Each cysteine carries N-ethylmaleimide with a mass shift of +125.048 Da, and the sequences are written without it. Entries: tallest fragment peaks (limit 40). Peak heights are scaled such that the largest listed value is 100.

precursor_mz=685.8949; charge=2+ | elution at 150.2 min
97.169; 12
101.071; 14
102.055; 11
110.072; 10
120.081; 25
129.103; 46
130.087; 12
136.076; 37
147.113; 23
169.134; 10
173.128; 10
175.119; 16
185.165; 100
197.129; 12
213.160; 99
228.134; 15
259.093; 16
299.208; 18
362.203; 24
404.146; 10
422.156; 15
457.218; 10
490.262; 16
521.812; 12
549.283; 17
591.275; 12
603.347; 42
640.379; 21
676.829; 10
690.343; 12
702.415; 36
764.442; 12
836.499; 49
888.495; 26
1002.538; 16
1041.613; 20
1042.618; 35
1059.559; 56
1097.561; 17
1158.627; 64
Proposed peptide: LVVGNWVLQSQK
Match probability: 99%
Chemical formula: C63H103N17O17; Backbone bonds with an ion: 9 of 11; Source protein: E3 ubiquitin-protein ligase Ufd4 (Ufd4, Q9VL06); Organism: Drosophila melanogaster; Neutral mass: 1369.775 Da; Order not fixed by the main ion series: L1-V2, S10-Q11
Annotation: 101.071 (imm. Q), 129.103 (y1-H2O), 130.087 (y1-NH3), 147.113 (y1), 185.165 (a2), 213.160 (b2), 362.203 (y3), 457.218 (VGNW internal), 490.262 (y4), 603.347 (y5), 702.415 (y6), 888.495 (y7), 1002.538 (y8), 1059.559 (y9), 1158.627 (y10)

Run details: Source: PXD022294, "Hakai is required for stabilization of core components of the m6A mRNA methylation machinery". This one is from Drosophila melanogaster. Experimental condition: strain: S2R+; material: cells; genotype: control knockdown (lacZ dsRNA). Protease: trypsin. Mass spectrometer Q Exactive Plus, fragmentation HCD.